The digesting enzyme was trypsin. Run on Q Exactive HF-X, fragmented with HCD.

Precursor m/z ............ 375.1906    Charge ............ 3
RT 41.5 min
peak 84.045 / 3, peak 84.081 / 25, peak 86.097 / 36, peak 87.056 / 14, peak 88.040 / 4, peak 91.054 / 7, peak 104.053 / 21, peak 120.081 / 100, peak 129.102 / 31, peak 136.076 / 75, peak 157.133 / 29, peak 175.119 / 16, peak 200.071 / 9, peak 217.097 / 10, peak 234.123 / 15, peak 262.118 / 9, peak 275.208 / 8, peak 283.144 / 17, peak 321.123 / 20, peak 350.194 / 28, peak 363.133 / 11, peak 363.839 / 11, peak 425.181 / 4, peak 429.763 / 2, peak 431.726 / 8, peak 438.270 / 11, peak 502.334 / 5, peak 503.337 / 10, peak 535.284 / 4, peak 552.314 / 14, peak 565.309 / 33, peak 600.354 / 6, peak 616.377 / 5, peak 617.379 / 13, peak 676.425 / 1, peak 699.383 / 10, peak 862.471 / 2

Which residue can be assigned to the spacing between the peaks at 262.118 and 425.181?
The residue matching the gap of 163.063 is tyrosine (Y), residue mass 163.063.

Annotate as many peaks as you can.
Imm-K-NH3 84.081 | a1 87.056 | Imm-F 120.081 | y1-H2O 129.102 | Imm-Y 136.076 | a2 234.123 | b2 262.118 | y2 275.208 | y5^2 350.194 | b3 425.181 | y6^2 431.726 | y3 438.270 | y4-NH3 535.284 | y4 552.314 | y5 699.383

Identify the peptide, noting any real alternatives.
NFYFNYKK
Confidence: very strong

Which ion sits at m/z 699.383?
That peak, m/z 699.383, is y5: the last 5 residues (FNYKK), charge 1+.

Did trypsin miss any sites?
After K7; 1 in total.

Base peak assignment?
Assignment for m/z 120.081: Imm-F, i.e. the immonium ion of phenylalanine.